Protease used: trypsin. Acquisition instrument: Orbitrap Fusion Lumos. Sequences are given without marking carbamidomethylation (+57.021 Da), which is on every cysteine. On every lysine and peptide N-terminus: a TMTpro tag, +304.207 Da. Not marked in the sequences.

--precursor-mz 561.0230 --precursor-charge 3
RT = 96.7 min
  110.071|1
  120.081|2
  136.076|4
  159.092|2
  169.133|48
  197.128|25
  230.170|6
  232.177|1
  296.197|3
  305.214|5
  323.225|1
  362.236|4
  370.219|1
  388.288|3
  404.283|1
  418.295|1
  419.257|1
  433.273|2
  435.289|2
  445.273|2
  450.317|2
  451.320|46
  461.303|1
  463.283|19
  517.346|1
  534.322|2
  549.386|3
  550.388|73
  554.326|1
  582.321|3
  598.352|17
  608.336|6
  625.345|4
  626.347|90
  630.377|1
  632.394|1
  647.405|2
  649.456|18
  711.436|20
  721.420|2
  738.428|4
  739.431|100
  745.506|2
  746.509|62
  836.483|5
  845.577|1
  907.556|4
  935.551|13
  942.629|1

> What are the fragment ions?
{"739.43": "b4", "626.35": "b3", "550.39": "y2", "746.51": "y4", "169.13": "int. PV-CO", "451.32": "y1", "197.13": "int. PV", "711.44": "a4", "463.28": "b2", "649.46": "y3", "598.35": "a3", "935.55": "b6", "608.34": "b3-H2O", "305.21": "cleaved tag", "836.48": "b5", "136.08": "imm(Y)", "907.56": "a6", "362.24": "b1", "296.20": "int. VPV", "445.27": "b2-H2O", "435.29": "a2", "721.42": "b4-H2O", "845.58": "y5", "942.63": "y6"}

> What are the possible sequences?
1. GTYIPVPVVK (very high)

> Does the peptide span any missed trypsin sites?
Zero.

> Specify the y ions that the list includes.
y1, y2, y3, y4, y5 and y6.

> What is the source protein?
Coagulation factor XIII A chain (F13a1, Q8BH61), residues 115 to 124.

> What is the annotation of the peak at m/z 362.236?
m/z 362.236, ion b1, the first residue (G), charge 1+.